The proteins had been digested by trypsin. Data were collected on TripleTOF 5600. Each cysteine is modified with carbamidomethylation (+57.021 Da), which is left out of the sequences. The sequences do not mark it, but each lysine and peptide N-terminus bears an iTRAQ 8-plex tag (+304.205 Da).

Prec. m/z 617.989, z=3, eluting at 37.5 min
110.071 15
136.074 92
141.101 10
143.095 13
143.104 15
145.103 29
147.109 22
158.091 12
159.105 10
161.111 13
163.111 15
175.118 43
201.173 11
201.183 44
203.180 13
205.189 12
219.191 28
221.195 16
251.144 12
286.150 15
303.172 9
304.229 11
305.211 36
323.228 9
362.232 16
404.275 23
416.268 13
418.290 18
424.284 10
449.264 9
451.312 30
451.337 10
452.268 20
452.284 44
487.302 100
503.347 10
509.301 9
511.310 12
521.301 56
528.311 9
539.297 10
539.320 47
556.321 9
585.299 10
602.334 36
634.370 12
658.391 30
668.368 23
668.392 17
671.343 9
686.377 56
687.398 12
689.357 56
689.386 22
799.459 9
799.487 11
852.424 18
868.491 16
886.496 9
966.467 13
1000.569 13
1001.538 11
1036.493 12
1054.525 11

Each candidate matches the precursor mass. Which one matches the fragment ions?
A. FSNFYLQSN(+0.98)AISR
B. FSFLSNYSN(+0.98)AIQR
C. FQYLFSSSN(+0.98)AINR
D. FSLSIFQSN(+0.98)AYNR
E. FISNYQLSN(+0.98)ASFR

B
Matched fragment ions of the b and y series: 3 for A, 13 for B, 2 for C, 3 for D and 2 for E.

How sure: 99%
What each peak is:
Y immonium: 136.074
y1-NH3: 158.091
y1: 175.118
y2-NH3: 286.150
y2: 303.172
intact tag: 305.211
y3: 416.268
a1: 424.284
b1: 452.284
y4: 487.302
a2: 511.310
b2-H2O: 521.301
b2: 539.320
y5-NH3: 585.299
y5: 602.334
a3: 658.391
b3-H2O: 668.368
y6-H2O: 671.343
b3: 686.377
y6: 689.357
b4: 799.459
y7: 852.424
b5-H2O: 868.491
b5: 886.496
y8: 966.467